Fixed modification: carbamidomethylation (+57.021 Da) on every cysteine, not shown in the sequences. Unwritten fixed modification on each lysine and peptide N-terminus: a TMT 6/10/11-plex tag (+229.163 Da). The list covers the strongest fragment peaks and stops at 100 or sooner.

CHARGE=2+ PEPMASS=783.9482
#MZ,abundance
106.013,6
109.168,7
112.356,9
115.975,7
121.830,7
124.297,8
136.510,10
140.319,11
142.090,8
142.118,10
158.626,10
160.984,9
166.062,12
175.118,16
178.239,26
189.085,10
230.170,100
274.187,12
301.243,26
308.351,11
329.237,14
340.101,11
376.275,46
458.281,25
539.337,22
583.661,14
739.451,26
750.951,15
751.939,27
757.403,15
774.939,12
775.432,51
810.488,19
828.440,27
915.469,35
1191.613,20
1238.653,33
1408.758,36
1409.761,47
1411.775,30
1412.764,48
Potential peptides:
#1 VENGQASLYK: very high
Chemical formula: C64[13C]8H117N15[15N]2O21
Calculated mass: 1565.8819 Da
Precursor mass error: -0.0 ppm
Share of listed intensity explained: 53%
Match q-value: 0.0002
From protein: Dimethylaniline monooxygenase [N-oxide-forming] (FMO1, A0ABI7WAA9)
Location: 345-354
Measured neutral mass: 1565.882 Da
Peak assignments: intact tag at 230.170, precursor-NH3²⁺ at 775.432, y1 at 376.275, b7 at 915.469, y9 at 1238.653, b6 at 828.440, y4 at 739.451, a1 at 301.243, b2 at 458.281, y2 at 539.337, b9 at 1191.613, y5 at 810.488, b5 at 757.403, b1 at 329.237, precursor-H2O²⁺ at 774.939

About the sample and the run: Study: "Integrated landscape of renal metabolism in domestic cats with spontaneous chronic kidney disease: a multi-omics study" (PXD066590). The sample derives from Felis catus. Sample conditions: material: kidney cortex. The digesting enzyme was trypsin. Acquisition instrument: Orbitrap Fusion Lumos.